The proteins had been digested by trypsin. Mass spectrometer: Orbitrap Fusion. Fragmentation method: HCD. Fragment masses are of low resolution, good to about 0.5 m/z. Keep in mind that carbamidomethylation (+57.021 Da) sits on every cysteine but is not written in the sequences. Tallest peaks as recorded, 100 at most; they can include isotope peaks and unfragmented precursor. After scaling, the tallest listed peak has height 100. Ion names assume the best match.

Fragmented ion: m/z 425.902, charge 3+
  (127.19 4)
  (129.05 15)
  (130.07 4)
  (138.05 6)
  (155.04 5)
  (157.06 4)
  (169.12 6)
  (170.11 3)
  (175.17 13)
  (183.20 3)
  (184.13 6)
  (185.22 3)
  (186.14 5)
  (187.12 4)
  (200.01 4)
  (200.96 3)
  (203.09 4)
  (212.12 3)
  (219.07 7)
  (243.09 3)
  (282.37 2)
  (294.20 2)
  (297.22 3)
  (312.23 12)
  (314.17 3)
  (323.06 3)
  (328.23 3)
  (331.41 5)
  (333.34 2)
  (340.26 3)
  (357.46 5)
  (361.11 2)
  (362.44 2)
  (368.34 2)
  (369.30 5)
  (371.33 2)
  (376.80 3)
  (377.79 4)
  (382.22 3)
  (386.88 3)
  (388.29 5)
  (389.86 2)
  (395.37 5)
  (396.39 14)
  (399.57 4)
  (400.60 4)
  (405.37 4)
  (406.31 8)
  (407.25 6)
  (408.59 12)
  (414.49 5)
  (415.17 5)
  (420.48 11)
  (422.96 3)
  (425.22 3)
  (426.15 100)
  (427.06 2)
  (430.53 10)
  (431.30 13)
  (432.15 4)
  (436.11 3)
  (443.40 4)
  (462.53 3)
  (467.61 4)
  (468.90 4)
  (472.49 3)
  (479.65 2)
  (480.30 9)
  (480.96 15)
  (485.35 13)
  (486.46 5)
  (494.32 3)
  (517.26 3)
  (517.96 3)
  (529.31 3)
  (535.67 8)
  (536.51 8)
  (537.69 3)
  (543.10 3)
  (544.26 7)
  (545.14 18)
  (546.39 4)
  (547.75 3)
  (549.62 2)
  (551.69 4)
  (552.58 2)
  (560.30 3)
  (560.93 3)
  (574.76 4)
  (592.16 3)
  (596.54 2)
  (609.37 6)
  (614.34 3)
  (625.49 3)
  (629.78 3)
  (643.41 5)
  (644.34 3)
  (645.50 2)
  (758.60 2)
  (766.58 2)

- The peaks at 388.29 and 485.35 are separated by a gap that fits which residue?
  A gap of 97.06 fits proline (P), residue mass 97.05.

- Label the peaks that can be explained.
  {"175.17": "y1 +R", "388.29": "y3 +VN", "485.35": "y4 +P", "614.34": "y5 +E", "357.46": "y6^2 +V", "560.30": "y9^2 +SYR", "396.39": "b6^2", "494.32": "b8^2 +PV", "129.05": "a1", "486.46": "y4 iso1"}

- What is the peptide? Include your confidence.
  {"RSYRVEPVNR": "99%"}

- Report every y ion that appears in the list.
  y1, y3, y4, y5, y6 and y9.

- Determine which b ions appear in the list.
  b6 and b8.

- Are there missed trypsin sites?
  2 altogether: after R1 and R4.